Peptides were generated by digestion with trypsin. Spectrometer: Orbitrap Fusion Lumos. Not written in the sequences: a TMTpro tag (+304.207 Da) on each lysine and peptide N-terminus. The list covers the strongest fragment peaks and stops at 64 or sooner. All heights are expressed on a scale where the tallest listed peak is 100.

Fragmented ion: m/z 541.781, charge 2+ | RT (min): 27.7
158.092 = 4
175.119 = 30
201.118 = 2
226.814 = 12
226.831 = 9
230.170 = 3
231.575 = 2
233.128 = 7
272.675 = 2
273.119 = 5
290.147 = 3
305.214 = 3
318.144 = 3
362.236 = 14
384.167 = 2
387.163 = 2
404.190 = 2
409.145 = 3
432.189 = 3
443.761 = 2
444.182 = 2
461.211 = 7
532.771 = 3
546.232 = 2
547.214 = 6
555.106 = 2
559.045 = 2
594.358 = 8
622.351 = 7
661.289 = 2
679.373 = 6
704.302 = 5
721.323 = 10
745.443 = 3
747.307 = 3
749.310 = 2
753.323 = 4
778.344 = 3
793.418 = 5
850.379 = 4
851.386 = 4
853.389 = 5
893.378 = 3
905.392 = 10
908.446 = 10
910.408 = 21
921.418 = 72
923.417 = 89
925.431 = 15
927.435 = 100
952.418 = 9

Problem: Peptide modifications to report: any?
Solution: No, none to report.

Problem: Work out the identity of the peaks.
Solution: 158.092 = y1-17, 175.119 = y1, 273.119 = y2-17, 290.147 = y2, 305.214 = whole tag, 318.144 = internal-PYG, 362.236 = b1, 387.163 = y3-17, 404.190 = y3, 432.189 = internal-PYGN, 444.182 = y4-17, 461.211 = y4, 532.771 = parent-18(2+), 547.214 = internal-PYGND, 594.358 = a3, 622.351 = b3, 679.373 = b4, 704.302 = y6-17, 721.323 = y6, 793.418 = b5, 908.446 = b6

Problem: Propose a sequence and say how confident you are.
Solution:
* GPYGNDR | 99%

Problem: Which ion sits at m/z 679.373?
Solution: mz=679.373; ion=b4; description=the first 4 residues (GPYG), charge 1+

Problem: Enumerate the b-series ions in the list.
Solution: b1, b3, b4, b5 and b6.

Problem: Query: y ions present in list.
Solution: y1, y2, y3, y4 and y6.

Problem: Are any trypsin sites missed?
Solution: Zero missed sites.